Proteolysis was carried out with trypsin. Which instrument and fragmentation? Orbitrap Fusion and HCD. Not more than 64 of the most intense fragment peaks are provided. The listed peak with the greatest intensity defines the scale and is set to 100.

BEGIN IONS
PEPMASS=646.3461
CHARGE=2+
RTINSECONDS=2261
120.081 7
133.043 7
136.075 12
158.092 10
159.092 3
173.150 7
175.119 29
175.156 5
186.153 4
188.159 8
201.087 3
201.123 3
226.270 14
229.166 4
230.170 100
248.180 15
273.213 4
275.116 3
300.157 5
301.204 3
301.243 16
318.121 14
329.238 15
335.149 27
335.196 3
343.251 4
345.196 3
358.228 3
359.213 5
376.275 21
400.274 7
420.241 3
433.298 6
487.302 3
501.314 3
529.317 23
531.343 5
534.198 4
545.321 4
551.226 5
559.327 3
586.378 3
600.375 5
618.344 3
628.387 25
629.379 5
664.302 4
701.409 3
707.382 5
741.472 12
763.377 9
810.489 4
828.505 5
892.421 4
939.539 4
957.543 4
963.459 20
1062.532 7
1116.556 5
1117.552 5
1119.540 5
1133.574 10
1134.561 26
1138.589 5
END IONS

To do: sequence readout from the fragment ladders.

Precursor record: m/z 646.3461 | charge 2+ | neutral mass 1290.678 Da.

The y ladder begins at 19.018 (water plus a proton) and is read from the C-terminus:
y1 175.119: +156.101 = R
y2 335.149: +160.030 = C(+57.02)
y4 551.226: +216.077 = a gap consistent with D + T, or E + S
y5 664.302: +113.076 = L/I
y6 763.377: +99.075 = V
y7 892.421: +129.044 = E
y8 963.459: +71.038 = A
Subtracting the last y ion from MH+: 328.23 = V with the terminal +229.16

b series, reading in from the N-terminus, initial value a proton (1.007):
b1 329.238: +328.231 = V with the terminal +229.16
b2 400.274: +71.036 = A
b3 529.317: +129.043 = E
b4 628.387: +99.070 = V
b5 741.472: +113.085 = L/I
b6 828.505: +87.033 = S
b7 957.543: +129.038 = E
Last b ion to MH+ minus water: 316.13 = a gap consistent with C(+57.02) + R

[+229.1629]-VAEVLSEC[+57.0215]R, calculated mass 1290.680 Da, is the peptide that was matched. The mass differences alone cannot distinguish L from I.

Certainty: 99%
Fragment matches: 230.170 intact tag, 175.119 y1, 335.149 y2, 628.387 b4, 529.317 b3, 963.459 y8, 301.243 a1, 329.238 b1, 318.121 y2-NH3, 741.472 b5, 158.092 y1-NH3, 763.377 y6, 400.274 b2, 133.043 immonium C(cam), 828.505 b6, 300.157 int AEV, 551.226 y4, 957.543 b7, 664.302 y5, 939.539 b7-H2O, 892.421 y7, 810.489 b6-H2O, 534.198 y4-NH3, 201.087 int AE, 201.123 int LS